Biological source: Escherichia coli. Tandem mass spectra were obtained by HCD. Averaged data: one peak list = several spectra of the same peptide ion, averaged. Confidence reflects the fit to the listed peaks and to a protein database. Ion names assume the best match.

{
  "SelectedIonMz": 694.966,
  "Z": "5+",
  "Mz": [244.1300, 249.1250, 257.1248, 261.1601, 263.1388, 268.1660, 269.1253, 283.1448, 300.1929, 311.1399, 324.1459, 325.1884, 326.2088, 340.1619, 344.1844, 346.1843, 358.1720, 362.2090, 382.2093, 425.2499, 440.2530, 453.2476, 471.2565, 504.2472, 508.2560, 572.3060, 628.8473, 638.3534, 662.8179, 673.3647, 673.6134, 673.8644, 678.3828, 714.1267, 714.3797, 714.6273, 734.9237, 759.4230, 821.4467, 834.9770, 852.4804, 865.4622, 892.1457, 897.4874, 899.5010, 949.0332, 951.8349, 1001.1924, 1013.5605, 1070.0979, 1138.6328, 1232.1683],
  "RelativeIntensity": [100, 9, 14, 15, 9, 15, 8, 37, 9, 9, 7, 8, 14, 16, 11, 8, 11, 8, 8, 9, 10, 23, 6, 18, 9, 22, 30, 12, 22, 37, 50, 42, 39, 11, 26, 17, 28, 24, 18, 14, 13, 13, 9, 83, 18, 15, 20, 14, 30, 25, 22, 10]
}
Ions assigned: 346.1843: y3, 508.2560: y9^2+, 572.3060: y10^2+, 628.8473: y11^2+, 678.3828: y12^2+, 734.9237: y13^2+, 834.9770: y15^2+, 899.5010: y16^2+, 949.0332: y17^2+, 1013.5605: y18^2+, 1070.0979: y19^2+, 1138.6328: y20^2+, 759.4230: y20^3+, 821.4467: y21^3+, 897.4874: y23^3+, 951.8349: y24^3+, 257.1248: b4, 358.1720: b5, 471.2565: b6, 340.1619: b5-H2O, 453.2476: b6-H2O, 244.1300: internal AAT, 261.1601: internal LF, 283.1448: internal FY-CO, 311.1399: internal FY, 324.1459: internal WH, 362.2090: internal TLF
Peptide call: GGAATLFYPMWHLEVESLLVLKNNRGVEGNR
Assignment confidence: almost certain, 99%
Mods: none; Theoretical neutral mass: 3469.7929 Da; Source protein: Ribonucleoside-diphosphate reductase 1 subunit alpha (nrdA, P00452); Protein's organism: Escherichia coli; Residues whose order the peaks leave open: G1-A4, P9-M10, S17-L18, N23-E28, G29-R31